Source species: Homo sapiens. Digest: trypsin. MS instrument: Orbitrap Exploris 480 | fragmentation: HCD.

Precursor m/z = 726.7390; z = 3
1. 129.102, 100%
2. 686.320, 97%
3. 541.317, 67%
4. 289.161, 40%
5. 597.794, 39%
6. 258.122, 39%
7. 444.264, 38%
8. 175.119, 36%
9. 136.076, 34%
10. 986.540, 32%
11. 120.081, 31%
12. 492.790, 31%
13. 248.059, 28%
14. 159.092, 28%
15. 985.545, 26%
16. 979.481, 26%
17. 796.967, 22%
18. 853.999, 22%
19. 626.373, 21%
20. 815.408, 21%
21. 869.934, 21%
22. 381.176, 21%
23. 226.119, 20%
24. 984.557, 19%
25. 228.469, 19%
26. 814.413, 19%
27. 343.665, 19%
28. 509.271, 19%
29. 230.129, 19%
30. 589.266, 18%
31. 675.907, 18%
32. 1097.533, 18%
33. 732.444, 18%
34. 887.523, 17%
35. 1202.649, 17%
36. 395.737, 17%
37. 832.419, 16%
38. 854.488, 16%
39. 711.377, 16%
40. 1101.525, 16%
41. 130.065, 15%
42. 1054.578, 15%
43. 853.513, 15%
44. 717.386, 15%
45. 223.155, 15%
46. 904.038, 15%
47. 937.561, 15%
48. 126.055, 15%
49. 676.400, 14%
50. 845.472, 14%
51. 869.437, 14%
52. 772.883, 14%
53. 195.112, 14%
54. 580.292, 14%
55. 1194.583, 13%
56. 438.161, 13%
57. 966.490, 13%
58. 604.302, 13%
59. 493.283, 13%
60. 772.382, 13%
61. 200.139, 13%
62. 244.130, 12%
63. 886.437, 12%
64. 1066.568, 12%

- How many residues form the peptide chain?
  It has 20 residues.

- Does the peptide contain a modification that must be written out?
  None to report.

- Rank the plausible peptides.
  QDQTLELVGLPPPPPPPARR [99%]

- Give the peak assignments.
  175.119 = y1 | 395.737 = y7 2+ | 887.523 = y8 | 444.264 = y8 2+ | 492.790 = y9 2+ | 541.317 = y10 2+ | 626.373 = y12 2+ | 675.907 = y13 2+ | 732.444 = y14 2+ | 796.967 = y15 2+ | 853.513 = y16 2+ | 904.038 = y17 2+ | 966.490 = b9-H2O
Probably co-isolated: WAVGIKDPQIRDLLTPPADKPGQDNR, charge 4, m/z 725.89; its peaks: 258.122 = b2 | 289.161 = y2 | 589.266 = y5 | 686.320 = y6 | 814.413 = y7 | 1097.533 = y10 | 1194.583 = y11